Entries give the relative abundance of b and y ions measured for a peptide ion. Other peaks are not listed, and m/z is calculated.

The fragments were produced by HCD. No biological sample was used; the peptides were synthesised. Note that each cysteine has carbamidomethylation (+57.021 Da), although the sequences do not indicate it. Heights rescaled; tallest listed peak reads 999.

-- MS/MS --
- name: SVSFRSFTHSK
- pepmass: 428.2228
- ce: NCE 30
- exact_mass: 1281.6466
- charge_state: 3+
Mass rel_int Annotation
147.113 127 y1
187.108 122 b2
234.145 181 y2
371.204 40 y3
472.251 25 y4
505.264 49 y8 2+
525.262 10 b9 2+
548.780 999 y9 2+
598.315 75 y10 2+
706.352 35 y6

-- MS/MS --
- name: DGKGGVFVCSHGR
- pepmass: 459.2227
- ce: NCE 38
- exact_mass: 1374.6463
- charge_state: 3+
Mass rel_int Annotation
173.056 17 b2
175.119 297 y1
185.103 82 y3 2+
228.619 23 y4 2+
232.140 214 y2
301.151 26 b3
308.635 80 y5 2+
358.169 81 y6 2+
358.172 81 b4
369.199 201 y3
415.194 38 b5
456.231 527 y4
514.262 285 b6
616.262 999 y5
661.330 222 b7
715.330 359 y6
862.399 157 y7

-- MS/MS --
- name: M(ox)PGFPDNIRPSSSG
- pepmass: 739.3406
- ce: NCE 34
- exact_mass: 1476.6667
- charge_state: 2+
Mass rel_int Annotation
163.071 14 y2
245.095 266 b2
250.103 9 y3
302.117 123 b3
434.188 71 y5
449.185 83 b4
515.252 109 y10 2+
588.786 16 y11 2+
590.289 73 y6
665.823 51 y13 2+
703.373 34 y7
817.416 176 y8
932.443 93 y9
1029.496 999 y10
1176.564 137 y11
1233.586 163 y12
1330.639 63 y13

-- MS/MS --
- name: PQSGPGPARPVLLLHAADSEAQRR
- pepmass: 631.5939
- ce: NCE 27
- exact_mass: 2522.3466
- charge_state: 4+
Mass rel_int Annotation
175.119 14 y1
226.119 8 b2
265.662 13 y4 2+
373.699 92 y6 2+
380.855 24 y10 3+
418.550 24 y11 3+
424.722 235 b9 2+
456.244 21 y12 3+
466.731 16 y8 2+
467.225 14 b5
473.249 108 b10 2+
493.939 55 y13 3+
502.249 60 y9 2+
522.783 112 b11 2+
559.313 636 y15 3+
570.779 249 y10 2+
579.325 100 b12 2+
627.321 281 y11 2+
635.867 69 b13 2+
667.376 13 y18 3+
683.863 249 y12 2+
692.409 18 b14 2+
740.405 266 y13 2+
746.390 35 y6
760.938 15 b15 2+
789.939 132 y14 2+
838.466 999 y15 2+
848.437 356 b9
889.489 31 b18 2+
952.035 22 y17 2+
1044.558 27 b11
1157.643 17 b12
1270.727 8 b13
1383.811 6 b14

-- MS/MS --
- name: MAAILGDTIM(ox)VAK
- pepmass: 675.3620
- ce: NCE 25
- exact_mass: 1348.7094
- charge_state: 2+
Mass rel_int Annotation
147.113 27 y1
203.085 161 b2
218.150 44 y2
274.122 605 b3
317.218 23 y3
387.206 432 b4
464.254 44 y4
482.263 46 y9 2+
500.290 158 b5
538.805 34 y10 2+
557.312 19 b6
574.323 36 y11 2+
577.338 26 y5
672.339 10 b7
678.385 47 y6
773.386 12 b8
793.412 107 y7
850.434 999 y8
963.518 849 y9
1033.506 10 b10
1076.602 163 y10
1132.574 9 b11
1147.639 114 y11
1203.611 9 b12
1218.676 27 y12

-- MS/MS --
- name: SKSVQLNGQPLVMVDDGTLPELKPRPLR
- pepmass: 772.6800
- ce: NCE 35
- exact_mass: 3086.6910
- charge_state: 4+
Mass rel_int Annotation
175.119 258 y1
216.134 98 b2
288.203 31 y2
303.166 38 b3
385.256 74 y3
402.235 38 b4
407.725 31 b8 2+
440.298 74 y7 2+
520.280 117 b10 2+
530.293 84 b5
536.302 33 y14 3+
553.346 323 y9 2+
609.888 120 y10 2+
626.356 46 b12 2+
643.377 55 b6
660.411 98 y11 2+
688.922 999 y12 2+
746.436 624 y13 2+
757.420 42 b7
803.949 781 y14 2+
853.476 430 y23 3+
853.483 430 y15 2+
919.004 511 y16 2+
942.500 338 b9
968.538 328 y17 2+
1073.606 77 y19 2+
1105.684 65 y9
1152.637 55 b11

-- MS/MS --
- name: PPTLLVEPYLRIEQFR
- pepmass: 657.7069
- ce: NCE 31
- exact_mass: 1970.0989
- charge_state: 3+
Mass rel_int Annotation
175.119 109 y1
195.113 68 b2
296.160 90 b3
409.245 80 b4
450.246 68 y3
522.329 77 b5
579.289 30 y4
611.341 655 y9 2+
621.397 36 b6
675.862 303 y10 2+
692.373 54 y5
725.396 541 y11 2+
750.440 106 b7
781.938 611 y12 2+
825.467 21 b14 2+
838.480 673 y13 2+
889.004 786 y14 2+
899.001 16 b15 2+
937.530 999 y15 2+

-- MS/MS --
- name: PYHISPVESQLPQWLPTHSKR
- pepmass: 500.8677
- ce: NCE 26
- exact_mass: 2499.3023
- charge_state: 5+
Mass rel_int Annotation
175.119 41 y1
261.123 19 b2
264.156 18 y4 2+
299.653 32 b5 2+
348.179 74 b6 2+
363.206 107 y6 2+
390.246 28 y3
397.713 58 b7 2+
398.182 52 b3
417.232 710 y10 3+
419.748 44 y7 2+
454.926 24 y11 3+
462.235 296 b8 2+
505.751 166 b9 2+
511.266 42 b4
512.788 156 y8 2+
527.305 24 y4
569.780 245 b10 2+
576.817 91 y9 2+
598.298 105 b5
625.344 999 y10 2+
628.353 29 y5
635.011 18 y16 3+
681.886 27 y11 2+
725.405 369 y6
794.420 89 b7
838.489 47 y7
853.952 12 y14 2+
923.462 99 b8
1010.494 33 b9
1024.569 109 y8
1138.553 48 b10
1152.627 11 y9
1251.637 12 b11

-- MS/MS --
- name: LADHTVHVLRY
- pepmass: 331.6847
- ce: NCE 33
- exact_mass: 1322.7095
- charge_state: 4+
Mass rel_int Annotation
182.081 20 y1
185.128 8 b2
275.671 25 y4 2+
300.155 15 b3
338.182 336 y2
342.194 122 y8 3+
344.200 445 y5 2+
380.537 62 y9 3+
393.735 34 y6 2+
404.216 41 y10 3+
444.259 58 y7 2+
451.266 959 y3
512.788 62 y8 2+
538.262 11 b5
550.335 999 y4
570.301 33 y9 2+
687.394 373 y5
786.462 171 y6
887.510 172 y7

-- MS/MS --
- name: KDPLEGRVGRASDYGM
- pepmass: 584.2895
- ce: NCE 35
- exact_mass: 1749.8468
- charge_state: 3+
Mass rel_int Annotation
150.058 71 y1
207.080 39 y2
244.129 87 b2
341.182 5 b3
370.143 14 y3
398.719 3 b7 2+
583.309 5 b5
584.780 161 y11 2+
649.301 47 y12 2+
691.363 27 b13 2+
705.843 65 y13 2+
754.370 999 y14 2+
801.405 5 b15 2+
811.883 143 y15 2+
955.430 16 y9